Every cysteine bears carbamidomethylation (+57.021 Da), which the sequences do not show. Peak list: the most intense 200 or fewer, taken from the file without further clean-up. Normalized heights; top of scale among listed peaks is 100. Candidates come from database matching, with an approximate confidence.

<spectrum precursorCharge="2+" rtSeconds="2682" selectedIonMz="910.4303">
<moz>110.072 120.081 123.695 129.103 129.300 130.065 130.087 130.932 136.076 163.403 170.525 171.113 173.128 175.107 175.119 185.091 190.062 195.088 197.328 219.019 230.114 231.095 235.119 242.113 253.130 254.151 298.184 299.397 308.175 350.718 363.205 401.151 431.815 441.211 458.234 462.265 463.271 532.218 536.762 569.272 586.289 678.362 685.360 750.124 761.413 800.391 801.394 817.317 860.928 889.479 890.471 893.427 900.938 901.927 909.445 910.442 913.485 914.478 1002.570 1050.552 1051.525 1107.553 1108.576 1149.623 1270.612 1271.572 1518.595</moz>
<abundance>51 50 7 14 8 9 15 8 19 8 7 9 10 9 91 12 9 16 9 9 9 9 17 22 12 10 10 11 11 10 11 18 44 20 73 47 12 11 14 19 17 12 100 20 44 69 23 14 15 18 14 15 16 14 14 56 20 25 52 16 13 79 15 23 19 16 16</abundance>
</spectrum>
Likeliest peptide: (ac)-TVCFYGHLDVQPADR
ID confidence: almost certain
Competing matches: none
Monoisotopic mass: 1818.8359 Da
Precursor mass error: +5.6 ppm
Intensity explained: 47%
Precursor neutral mass: 1818.846 Da
Fragment ions: 110.072 imm. H, 120.081 imm. F, 136.076 imm. Y, 175.119 y(1), 195.088 int(GH), 441.211 y(4)-17, 458.234 y(4), 532.218 b(4)-18, 569.272 y(5)-17, 586.289 y(5), 685.360 y(6), 800.391 y(7), 801.394 y(7) 13C, 901.927 precursor-17^2, 913.485 y(8), 1050.552 y(9), 1107.553 y(10), 1270.612 y(11)

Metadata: Sample species: Homo sapiens. Fragmentation by HCD.